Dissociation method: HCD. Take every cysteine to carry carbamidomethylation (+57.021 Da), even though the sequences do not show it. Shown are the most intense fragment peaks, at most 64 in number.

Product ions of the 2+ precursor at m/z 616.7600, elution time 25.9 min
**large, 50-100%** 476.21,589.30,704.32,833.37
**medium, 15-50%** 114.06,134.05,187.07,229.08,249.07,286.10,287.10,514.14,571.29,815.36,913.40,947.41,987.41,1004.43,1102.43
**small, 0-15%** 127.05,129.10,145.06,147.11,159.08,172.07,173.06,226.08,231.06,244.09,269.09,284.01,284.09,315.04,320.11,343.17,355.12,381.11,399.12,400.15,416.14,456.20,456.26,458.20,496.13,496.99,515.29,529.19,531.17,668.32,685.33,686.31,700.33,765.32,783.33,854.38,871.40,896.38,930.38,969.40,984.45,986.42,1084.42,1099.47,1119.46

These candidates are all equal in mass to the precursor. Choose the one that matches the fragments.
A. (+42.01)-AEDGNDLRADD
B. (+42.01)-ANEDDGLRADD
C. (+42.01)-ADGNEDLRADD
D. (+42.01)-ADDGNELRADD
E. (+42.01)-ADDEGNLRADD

(C)

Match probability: 0.99
Peak annotations: b1 114.06, y1 134.05, internal-DG-CO 145.06, internal-AD-CO 159.08, internal-GN 172.07, internal-DG 173.06, internal-AD 187.07, internal-NE-H2O 226.08, b2 229.08, y2-H2O 231.06, internal-NE 244.09, y2 249.07, b3 286.10, internal-DGN 287.10, y3 320.11, internal-RAD 343.17, b4 400.15, internal-DGNE 416.14, internal-DLRA 456.26, y4-H2O 458.20, y4 476.21, b5 529.19, y5-H2O 571.29, y5 589.30, y6-H2O 686.31, y6 704.32, y7-H2O 815.36, y7 833.37, b8-NH3 896.38, b8 913.40, y8-NH3 930.38, y8 947.41, y9-H2O 986.42, y9-NH3 987.41, y9 1004.43, b10 1099.47, y10-NH3 1102.43, y10 1119.46